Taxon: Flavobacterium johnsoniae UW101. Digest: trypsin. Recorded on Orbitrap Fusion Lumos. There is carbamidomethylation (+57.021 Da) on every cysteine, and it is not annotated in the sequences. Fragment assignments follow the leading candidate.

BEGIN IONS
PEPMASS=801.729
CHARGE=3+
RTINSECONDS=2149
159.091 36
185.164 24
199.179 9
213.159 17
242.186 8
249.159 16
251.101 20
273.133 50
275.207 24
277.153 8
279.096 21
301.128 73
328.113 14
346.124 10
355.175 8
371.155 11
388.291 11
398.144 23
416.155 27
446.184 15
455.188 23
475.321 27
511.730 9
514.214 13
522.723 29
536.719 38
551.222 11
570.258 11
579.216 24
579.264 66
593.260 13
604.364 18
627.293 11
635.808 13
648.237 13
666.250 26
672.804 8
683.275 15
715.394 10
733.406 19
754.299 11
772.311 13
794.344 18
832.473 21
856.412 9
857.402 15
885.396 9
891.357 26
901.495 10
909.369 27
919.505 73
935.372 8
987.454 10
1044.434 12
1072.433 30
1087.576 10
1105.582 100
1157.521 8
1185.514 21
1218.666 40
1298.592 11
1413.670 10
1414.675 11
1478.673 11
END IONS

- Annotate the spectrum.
  - y2, 275.207
- y3, 388.291
- y4, 475.321
- y5, 604.364
- y6, 733.406
- y7, 832.473
- y8, 919.505
- y9, 1105.582
- y10, 1218.666
- b2, 301.128
- b3, 416.155
- b4, 579.216
- b5, 666.250
- b6, 794.344
- b7, 909.369
- b7++, 455.188
- b8, 1072.433
- b8++, 536.719
- b9, 1185.514
- b9++, 593.260
- b10, 1298.592
- y6-H2O, 715.394
- y8-H2O, 901.495
- y9-H2O, 1087.576
- b3-H2O, 398.144
- b5-H2O, 648.237
- b7-H2O, 891.357
- b7-H2O++, 446.184
- a2, 273.133
- a4, 551.222
- a8, 1044.434
- a9, 1157.521
- int(LK), 242.186
- int(YI-CO), 249.159
- int(YS), 251.101
- int(YI), 277.153
- int(YD), 279.096
- int(EES-H2O), 328.113
- int(EES), 346.124
- W immonium, 159.091

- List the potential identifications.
  * HYDYSKDYIIWSVEESLKK (confidence 99%)

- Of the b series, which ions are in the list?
  b2, b3, b4, b5, b6, b7, b8, b9 and b10.

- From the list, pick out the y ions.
  y2, y3, y4, y5, y6, y7, y8, y9 and y10.

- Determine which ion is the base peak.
  m/z 1105.582 is assigned as y9, that is, the last 9 residues (WSVEESLKK), charge 1+.